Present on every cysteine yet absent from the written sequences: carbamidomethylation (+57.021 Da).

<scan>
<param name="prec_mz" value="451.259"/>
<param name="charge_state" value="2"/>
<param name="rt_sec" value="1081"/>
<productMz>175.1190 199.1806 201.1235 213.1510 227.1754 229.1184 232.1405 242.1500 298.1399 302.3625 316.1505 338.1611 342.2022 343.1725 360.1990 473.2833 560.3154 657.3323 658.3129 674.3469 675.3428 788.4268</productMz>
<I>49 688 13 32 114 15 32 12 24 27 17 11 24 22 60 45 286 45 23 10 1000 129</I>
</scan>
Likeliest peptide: LIDSLQGR
Confidence in the match: 99%
Mods: none | Calculated mass: 900.5029 Da | Cleavages seen: 7 of 7 | Measured neutral mass: 900.503 Da
Fragment assignments:
m/z 175.1190: y1
m/z 232.1405: y2
m/z 360.1990: y3
m/z 473.2833: y4
m/z 560.3154: y5
m/z 675.3428: y6
m/z 788.4268: y7
m/z 227.1754: b2
m/z 342.2022: b3
m/z 343.1725: y3-NH3
m/z 657.3323: y6-H2O
m/z 658.3129: y6-NH3
m/z 199.1806: a2
m/z 201.1235: internal SL
m/z 229.1184: internal ID
m/z 242.1500: internal LQ
m/z 298.1399: internal IDS-H2O
m/z 316.1505: internal IDS

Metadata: The sample originates from Legionella pneumophila. Protein cleavage by trypsin. Mass spectrometer Q Exactive, fragmentation HCD.